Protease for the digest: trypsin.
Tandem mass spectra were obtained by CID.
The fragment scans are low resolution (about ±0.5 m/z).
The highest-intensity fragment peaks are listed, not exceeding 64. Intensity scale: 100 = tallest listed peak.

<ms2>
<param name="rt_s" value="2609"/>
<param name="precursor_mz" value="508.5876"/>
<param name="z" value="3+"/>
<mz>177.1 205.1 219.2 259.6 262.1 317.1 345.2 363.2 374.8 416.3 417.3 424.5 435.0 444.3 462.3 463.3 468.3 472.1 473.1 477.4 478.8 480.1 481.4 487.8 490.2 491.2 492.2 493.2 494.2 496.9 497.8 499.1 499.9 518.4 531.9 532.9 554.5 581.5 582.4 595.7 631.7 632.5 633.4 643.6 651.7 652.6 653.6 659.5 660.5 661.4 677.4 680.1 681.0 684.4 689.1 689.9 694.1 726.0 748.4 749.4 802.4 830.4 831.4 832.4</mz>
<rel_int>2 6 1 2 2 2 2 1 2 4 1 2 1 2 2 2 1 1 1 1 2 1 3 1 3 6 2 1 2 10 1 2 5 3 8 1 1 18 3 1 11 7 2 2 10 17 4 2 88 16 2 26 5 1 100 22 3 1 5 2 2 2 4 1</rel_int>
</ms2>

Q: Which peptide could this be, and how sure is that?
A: FGGTVTNVDDWGKK
Confidence: almost certain

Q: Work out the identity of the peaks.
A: {"689.1": "y13++", "660.5": "y12++", "680.1": "y13-H2O++", "581.5": "y10++", "631.7": "y11++", "651.7": "y12-H2O++", "531.9": "y9++", "205.1": "b2", "748.4": "y6", "481.4": "y8++", "518.4": "y4", "749.4": "y6 isotope", "462.3": "b5"}

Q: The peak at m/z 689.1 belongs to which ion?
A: The peak at m/z 689.1 belongs to y13++, i.e. the last 13 residues (GGTVTNVDDWGKK), charge 2+.

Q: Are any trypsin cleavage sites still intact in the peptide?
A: Missed after K13; count 1.